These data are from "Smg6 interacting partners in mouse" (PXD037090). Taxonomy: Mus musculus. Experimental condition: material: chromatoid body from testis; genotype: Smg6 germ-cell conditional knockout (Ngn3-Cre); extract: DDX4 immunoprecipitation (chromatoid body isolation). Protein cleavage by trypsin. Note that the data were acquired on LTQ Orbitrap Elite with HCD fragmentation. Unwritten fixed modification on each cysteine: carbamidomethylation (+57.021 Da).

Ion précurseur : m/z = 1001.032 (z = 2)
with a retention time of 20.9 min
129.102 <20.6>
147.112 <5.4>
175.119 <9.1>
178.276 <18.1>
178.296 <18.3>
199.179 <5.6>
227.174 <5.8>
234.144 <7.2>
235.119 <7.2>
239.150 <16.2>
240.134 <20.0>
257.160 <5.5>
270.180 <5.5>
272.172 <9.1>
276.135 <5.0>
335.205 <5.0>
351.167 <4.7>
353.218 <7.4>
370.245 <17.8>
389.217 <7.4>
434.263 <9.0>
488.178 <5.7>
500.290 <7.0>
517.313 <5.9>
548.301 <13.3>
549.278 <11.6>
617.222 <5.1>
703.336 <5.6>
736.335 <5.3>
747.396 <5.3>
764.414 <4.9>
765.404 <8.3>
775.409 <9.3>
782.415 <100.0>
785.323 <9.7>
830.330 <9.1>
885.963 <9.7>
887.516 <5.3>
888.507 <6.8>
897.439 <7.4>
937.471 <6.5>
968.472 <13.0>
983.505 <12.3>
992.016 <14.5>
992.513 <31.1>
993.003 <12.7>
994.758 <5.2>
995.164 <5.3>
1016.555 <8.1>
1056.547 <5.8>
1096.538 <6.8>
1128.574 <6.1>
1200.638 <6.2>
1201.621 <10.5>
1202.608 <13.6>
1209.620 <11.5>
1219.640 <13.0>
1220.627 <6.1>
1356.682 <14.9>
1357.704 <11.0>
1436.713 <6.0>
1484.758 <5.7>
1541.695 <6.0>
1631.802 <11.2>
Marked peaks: 782.415 y7, 992.513 p-NH3++, 129.102 y1-H2O, 240.134 b2-NH3, 370.245 b3, 239.150 b2-H2O, 1356.682 y12, 992.016 p-H2O++, 1202.608 b10-NH3, 548.301 y5, 968.472 y9, 1219.640 b10, 549.278 internal PHNSL, 1209.620 y11, 1631.802 y14, 1201.621 b10-H2O, 775.409 b6-NH3, 434.263 y4, 1016.555 b8-NH3, 897.439 y8, 389.217 internal LFQ, 353.218 b3-NH3, 235.119 internal PH, 234.144 y2, 500.290 b4-NH3, 888.507 b7-NH3, 1096.538 y10, 1436.713 b12-NH3, 517.313 b4, 1484.758 y13, 257.160 b2, 147.112 y1, 887.516 b7-H2O, 276.135 internal FQ, 764.414 y7-H2O
Peptide call: QKLFQFLQADPHNSLSK
Assignment confidence: 0.99
Mods: none; Molecular formula: C91H141N25O26; Matched intensity: 67%; Backbone bonds with an ion: 13 of 16; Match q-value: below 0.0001; Precursor neutral mass: 2000.049 Da